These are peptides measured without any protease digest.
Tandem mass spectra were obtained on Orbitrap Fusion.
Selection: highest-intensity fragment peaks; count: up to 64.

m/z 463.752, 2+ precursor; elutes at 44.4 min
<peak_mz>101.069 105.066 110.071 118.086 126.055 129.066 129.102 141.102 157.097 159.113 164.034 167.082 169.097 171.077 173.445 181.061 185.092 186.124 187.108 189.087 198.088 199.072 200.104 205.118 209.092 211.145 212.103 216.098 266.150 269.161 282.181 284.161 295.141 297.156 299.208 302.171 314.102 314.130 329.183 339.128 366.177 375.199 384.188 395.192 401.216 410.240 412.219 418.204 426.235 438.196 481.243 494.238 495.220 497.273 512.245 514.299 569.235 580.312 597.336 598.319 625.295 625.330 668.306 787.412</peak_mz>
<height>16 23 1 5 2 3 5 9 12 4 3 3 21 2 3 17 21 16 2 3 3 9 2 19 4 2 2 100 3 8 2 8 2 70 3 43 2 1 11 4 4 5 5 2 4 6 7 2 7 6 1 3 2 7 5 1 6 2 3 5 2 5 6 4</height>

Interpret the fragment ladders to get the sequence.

The neutral mass calculated from the precursor m/z 463.752 and charge 2+ is 925.489 Da.

y ladder, starting at 19.018 for water plus a proton, read from the C-terminus:
y1 118.086: +99.068 = V
y2 205.118: +87.032 = S
y3 302.171: +97.053 = P
y(n) 598.319: +296.148 = a gap of unknown composition
Going from the last y ion to the whole peptide (MH+): 328.18 = a gap of unknown composition

b series, N-terminal residue first, counted from a proton (1.007):
b2 216.098: +215.091 = possibly N + T, or Q + S
b3 329.183: +113.085 = L/I
b4 426.235: +97.052 = P
b5 497.273: +71.038 = A
b6 625.330: +128.057 = Q
How far from the last b ion to MH+ minus water? 283.16 = a gap of unknown composition

Combined: [215.091]LPAQPSV. These steps give only the mass of each gap. Any L could be I.

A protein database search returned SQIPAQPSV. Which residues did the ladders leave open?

Gap 215.091 -> SQ (215.091)
The whole peptide comes to 925.487 Da, against 925.489 measured.

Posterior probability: 99%
Annotated peaks: 216.098 b2+ | 297.156 internal PAQ | 302.171 y3+ | 169.097 internal PA | 185.092 internal PS | 205.118 y2+ | 101.069 immonium Q | 157.097 internal PS-CO | 329.183 b3+ | 199.072 b2-NH3+ | 141.102 internal PA-CO | 284.161 y3-H2O+ | 412.219 y4-H2O+ | 497.273 b5+ | 426.235 b4+ | 410.240 internal QIPA | 384.188 internal AQPS | 625.330 b6+ | 118.086 y1+ | 598.319 y6+ | 167.082 internal PS-H2O | 198.088 b2-H2O+ | 597.336 a6+ | 211.145 internal IP | 200.104 internal AQ | 187.108 y2-H2O+ | 282.181 internal IPA | 580.312 y6-H2O+ | 481.243 internal PAQPS